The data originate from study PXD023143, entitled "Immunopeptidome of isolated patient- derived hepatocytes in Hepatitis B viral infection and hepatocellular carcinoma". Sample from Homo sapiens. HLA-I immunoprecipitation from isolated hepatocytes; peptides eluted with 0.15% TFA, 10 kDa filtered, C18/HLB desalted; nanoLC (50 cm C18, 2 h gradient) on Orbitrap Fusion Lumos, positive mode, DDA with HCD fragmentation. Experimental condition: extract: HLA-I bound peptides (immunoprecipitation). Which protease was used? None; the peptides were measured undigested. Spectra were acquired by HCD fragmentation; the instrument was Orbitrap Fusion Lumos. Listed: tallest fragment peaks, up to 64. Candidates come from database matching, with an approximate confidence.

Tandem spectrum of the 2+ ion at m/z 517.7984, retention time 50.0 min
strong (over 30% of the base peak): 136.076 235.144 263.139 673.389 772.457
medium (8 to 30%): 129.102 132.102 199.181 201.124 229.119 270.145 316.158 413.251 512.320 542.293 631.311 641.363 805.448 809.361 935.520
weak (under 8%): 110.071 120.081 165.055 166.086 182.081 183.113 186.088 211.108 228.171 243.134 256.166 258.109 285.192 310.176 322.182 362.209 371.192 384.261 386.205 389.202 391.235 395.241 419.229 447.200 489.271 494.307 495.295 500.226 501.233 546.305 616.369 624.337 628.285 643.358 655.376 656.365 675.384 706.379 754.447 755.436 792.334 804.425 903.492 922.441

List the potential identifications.
VYVGVKQEI
Est. probability: 99%

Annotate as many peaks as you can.
132.102	y1
136.076	imm Y
228.171	VK internal
235.144	a2
243.134	y2-H2O
256.166	VGV internal
258.109	QE internal
263.139	b2
285.192	GVK internal
362.209	b3
371.192	y3-H2O
384.261	VGVK internal
386.205	KQE internal
389.202	y3
391.235	a4
413.251	GVKQ internal
419.229	b4
616.369	y5
655.376	y6-H2O
656.365	y6-NH3
673.389	y6
754.447	y7-H2O
755.436	y7-NH3
772.457	y7
903.492	b8
935.520	y8